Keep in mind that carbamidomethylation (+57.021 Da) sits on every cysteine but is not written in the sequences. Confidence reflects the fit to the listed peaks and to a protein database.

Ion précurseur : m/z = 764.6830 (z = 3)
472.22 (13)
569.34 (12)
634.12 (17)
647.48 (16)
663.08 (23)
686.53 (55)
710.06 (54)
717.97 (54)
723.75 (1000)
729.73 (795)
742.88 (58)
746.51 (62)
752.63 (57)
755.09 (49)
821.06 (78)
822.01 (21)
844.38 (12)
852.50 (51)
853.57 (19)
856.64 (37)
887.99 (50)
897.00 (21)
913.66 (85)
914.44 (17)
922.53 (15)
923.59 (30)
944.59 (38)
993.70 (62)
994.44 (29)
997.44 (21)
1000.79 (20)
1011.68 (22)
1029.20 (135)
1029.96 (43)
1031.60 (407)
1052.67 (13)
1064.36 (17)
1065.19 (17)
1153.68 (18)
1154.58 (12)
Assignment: YAACN[Deamidated]AVGQM[Oxidation]ATDFAPGFQKK - low; or YAACNAVGQM[Oxidation]ATDFAPGFQKK picked at isotope +1 - very low; or YAACNAVGQ[Deamidated]M[Oxidation]ATDFAPGFQKK - very low
Measured neutral mass: 2291.027 Da
Peak assignments (first sequence): 1029.20: y19(2+), 913.66: y17(2+), 821.06: y15(2+), 742.88: y13(2+), 856.64: y16(2+)

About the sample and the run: The sample under study is from Homo sapiens. Recorded for this sample: strain: 293T; material: cell lysate; extract: streptavidin affinity purification. Enzyme: trypsin. MS used: LTQ Orbitrap Velos. Low-resolution MS/MS; allow 0.5 m/z on fragment masses.